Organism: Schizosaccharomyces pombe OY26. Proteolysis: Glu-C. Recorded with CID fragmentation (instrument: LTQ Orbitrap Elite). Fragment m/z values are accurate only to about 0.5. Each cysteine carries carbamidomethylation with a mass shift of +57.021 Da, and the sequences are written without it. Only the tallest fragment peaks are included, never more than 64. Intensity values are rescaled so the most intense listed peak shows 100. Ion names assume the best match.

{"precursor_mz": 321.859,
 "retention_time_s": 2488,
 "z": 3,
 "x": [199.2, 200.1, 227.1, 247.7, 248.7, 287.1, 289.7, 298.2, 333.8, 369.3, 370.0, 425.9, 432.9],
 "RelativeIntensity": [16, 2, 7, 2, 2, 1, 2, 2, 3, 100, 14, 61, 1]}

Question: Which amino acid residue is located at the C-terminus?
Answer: Glutamate, symbol E.

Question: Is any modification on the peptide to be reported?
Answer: Nope.

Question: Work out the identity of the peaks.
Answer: 199.2 = a2 or y4 3+; 227.1 = b2; 333.8 = y5 2+; 369.3 = b4 or y6 2+; 425.9 = y7 2+

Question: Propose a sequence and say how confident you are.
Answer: LLAAYKRE, very high

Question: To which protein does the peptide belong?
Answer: Probable asparagine--tRNA ligase, cytoplasmic (nrs1, O94567), residues 505 to 512.

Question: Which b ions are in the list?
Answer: b2.